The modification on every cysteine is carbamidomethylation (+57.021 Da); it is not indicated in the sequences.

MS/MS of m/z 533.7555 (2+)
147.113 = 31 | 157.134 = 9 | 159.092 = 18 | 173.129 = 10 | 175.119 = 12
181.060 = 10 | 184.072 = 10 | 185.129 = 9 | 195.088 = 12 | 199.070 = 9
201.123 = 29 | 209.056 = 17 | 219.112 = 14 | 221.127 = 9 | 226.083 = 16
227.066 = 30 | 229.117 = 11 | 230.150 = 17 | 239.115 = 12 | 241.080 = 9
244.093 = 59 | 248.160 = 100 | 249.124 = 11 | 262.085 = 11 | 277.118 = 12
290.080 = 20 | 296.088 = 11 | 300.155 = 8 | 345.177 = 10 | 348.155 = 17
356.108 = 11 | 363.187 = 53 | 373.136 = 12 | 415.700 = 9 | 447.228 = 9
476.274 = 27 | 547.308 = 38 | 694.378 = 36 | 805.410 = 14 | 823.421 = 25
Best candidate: DQEFAIDTK
How sure: 99%
Modified residues: none
Elemental formula: C46H71N11O18
Calculated mass: 1065.4979 Da
Mass error: -1.3 ppm
Protein: Filamin B (FLNB, A0A5F5PVA4)
Protein's organism: Equus caballus
Observed mass: 1065.496 Da
Fragment ions:
y1 147.113
int(AI-28) 157.134
int(AI) 185.129
int(ID-28) 201.123
int(FA) 219.112
b2-18 226.083
b2-17 227.066
int(ID) 229.117
y2-18 230.150
b2 244.093
y2 248.160
int(EF-28) 249.124
int(EF) 277.118
int(AID) 300.155
y3-18 345.177
int(EFA) 348.155
b3-17 356.108
y3 363.187
b3 373.136
y4 476.274
y5 547.308
y6 694.378
y7-18 805.410
y7 823.421

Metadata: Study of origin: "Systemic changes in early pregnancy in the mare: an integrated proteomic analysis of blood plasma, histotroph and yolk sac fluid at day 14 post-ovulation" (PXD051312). The sample was obtained from Equus caballus. Enzyme used for proteolysis: trypsin. Fragmentation by HCD.